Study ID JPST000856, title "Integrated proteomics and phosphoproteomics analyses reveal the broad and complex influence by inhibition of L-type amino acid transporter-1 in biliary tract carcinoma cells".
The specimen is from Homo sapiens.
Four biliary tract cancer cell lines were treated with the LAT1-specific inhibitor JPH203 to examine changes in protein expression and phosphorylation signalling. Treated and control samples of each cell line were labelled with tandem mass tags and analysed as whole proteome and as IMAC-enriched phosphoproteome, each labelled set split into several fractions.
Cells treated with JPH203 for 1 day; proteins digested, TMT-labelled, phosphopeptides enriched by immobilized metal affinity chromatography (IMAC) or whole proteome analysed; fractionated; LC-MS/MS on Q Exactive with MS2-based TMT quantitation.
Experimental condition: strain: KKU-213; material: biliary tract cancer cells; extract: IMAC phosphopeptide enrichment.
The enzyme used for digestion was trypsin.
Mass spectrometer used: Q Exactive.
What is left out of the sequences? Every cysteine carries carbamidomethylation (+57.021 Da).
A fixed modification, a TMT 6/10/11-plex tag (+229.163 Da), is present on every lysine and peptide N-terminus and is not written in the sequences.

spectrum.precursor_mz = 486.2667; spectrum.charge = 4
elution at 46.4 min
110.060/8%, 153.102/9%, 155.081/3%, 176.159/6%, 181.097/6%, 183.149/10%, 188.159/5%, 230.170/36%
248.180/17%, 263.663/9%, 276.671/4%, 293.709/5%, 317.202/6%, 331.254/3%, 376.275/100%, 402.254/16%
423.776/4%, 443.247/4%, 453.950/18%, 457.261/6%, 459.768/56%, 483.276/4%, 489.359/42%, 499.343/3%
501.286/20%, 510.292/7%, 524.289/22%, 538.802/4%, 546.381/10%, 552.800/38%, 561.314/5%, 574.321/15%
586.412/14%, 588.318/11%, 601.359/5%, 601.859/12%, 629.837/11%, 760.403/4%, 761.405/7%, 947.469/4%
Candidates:
1. TKDDEGAT[Phospho]PIK [0.99]
Modifications: phosphorylation on T8
Formula: C73[13C]12H144N16[15N]3O29P
Theoretical neutral mass: 1941.0429 Da
Mass error: -2.7 ppm
Intensity explained: 62%
Bond coverage: 8 of 10
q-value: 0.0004
Protein: Ubiquitin carboxyl-terminal hydrolase 34 (USP34, Q70CQ2)
Location: 3343-3353
Organism: Homo sapiens
Order not fixed by the main ion series: T1-D3
Peak labels: 230.170 cleaved tag | 293.709 y3^2 | 376.275 y1 | 402.254 b3^2 | 459.768 b4^2 | 489.359 y2 | 524.289 b5^2 | 552.800 b6^2 | 586.412 y3 | 588.318 b7^2 | 629.837 b8-98^2